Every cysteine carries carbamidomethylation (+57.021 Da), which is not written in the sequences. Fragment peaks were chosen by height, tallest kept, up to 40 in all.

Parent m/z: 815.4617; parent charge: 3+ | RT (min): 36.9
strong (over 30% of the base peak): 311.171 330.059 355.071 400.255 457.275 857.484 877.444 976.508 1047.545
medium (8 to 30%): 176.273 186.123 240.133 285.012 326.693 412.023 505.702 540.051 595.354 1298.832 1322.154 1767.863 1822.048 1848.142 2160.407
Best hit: AKPAAAKGVYVKNVAVTSTMGPGVK (60%)
Neutral mass: 2443.363 Da
Fragment ions: 186.12 -> int KG | 240.13 -> int PAA | 311.17 -> int PAAA | 400.26 -> y4 | 457.28 -> y5 | 877.44 -> y9 | 976.51 -> y10 | 1047.55 -> y11

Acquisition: Experimental condition: organism: Bacillus sp. Enzyme used for proteolysis: trypsin.